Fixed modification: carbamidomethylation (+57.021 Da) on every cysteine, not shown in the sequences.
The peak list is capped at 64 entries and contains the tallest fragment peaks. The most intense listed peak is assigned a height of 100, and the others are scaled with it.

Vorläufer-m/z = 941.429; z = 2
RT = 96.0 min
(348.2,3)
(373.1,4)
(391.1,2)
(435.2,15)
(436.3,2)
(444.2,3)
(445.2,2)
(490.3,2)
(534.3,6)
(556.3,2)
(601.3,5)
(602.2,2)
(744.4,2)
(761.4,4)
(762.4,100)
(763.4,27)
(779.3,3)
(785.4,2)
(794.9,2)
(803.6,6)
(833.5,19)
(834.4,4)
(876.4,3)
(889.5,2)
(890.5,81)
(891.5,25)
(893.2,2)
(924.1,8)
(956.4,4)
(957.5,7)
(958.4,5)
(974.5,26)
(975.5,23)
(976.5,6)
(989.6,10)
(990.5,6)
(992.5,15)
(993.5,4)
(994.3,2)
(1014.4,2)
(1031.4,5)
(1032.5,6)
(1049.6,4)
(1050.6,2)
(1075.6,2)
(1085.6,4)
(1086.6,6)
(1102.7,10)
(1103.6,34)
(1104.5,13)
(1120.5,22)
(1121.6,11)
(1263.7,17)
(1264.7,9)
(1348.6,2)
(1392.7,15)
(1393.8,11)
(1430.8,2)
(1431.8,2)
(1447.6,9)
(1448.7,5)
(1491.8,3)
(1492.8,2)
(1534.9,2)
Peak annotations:
y2	348.2
y3	435.2
y4	534.3
y6	762.4
y7	833.5
y8	890.5
y9	989.6
y10	1103.6
y11	1263.7
y12	1392.7
y13	1491.8
y14++	803.6
b3	391.1
b4	490.3
b6	779.3
b8	992.5
b9	1049.6
b10	1120.5
b12	1348.6
b13	1447.6
y6-H2O	744.4
y10-H2O	1085.6
y10-NH3	1086.6
b3-H2O	373.1
b5-H2O	601.3
b6-H2O	761.4
b7-NH3	876.4
b8-H2O	974.5
b9-H2O	1031.4
b9-NH3	1032.5
b13-NH3	1430.8
y3 M+1	436.3
y6 M+1	763.4
y7 M+1	834.4
y8 M+1	891.5
y9 M+1	990.5
b8 M+1	993.5
b9 M+1	1050.6
y10 M+1	1104.5
b10 M+1	1121.6
y11 M+1	1264.7
y12 M+1	1393.8
b13-NH3 M+1	1431.8
b13 M+1	1448.7
y13 M+1	1492.8
First choice: EFNVECNVGAPMVSYR[Label:13C(6)15N(4)], 0.99
Modifications: a heavy SILAC label on R16
Elemental formula: C74[13C]6H122N18[15N]4O26S2
Monoisotopic mass: 1880.8425 Da
Explained intensity: 87%
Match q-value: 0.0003
Protein match: Elongation factor G (fusA, A6QEJ9)
Residues: 468-483
Species: Staphylococcus aureus
Stretches of unproven order: E1-F2, P11-M12, Y15-R16

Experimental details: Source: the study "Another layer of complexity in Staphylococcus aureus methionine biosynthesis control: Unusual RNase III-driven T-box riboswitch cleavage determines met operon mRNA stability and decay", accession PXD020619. The sample was prepared from Staphylococcus aureus subsp. aureus str. Newman. Digested with trypsin. The peptide ions were fragmented by CID. Fragment masses are of low resolution, good to about 0.5 m/z.